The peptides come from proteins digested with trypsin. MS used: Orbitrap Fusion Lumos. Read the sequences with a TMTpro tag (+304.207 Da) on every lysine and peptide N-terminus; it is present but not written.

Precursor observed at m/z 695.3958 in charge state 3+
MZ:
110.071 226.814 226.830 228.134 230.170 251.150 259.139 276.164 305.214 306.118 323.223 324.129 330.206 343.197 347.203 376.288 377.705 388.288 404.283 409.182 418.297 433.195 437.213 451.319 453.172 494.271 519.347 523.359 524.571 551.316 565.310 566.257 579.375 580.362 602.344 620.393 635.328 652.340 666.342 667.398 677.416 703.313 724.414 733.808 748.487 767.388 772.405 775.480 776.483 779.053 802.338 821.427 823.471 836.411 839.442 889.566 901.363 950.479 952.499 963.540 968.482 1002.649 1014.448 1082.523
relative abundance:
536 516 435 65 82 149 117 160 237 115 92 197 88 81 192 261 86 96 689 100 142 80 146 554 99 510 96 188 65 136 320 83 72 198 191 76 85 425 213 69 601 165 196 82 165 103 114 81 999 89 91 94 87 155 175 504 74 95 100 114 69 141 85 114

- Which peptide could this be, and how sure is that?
  ITTGVLLNEDGSQ(deam)K - 99%

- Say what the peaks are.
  [(305.21, "whole tag"), (418.30, "b1"), (451.32, "y1"), (519.35, "b2"), (580.36, "y2"), (620.39, "b3"), (667.40, "y3"), (677.42, "b4"), (724.41, "y4"), (748.49, "a5"), (776.48, "b5"), (821.43, "y5-H2O"), (839.44, "y5"), (889.57, "b6"), (950.48, "y6-H2O"), (968.48, "y6"), (1002.65, "b7"), (1082.52, "y7")]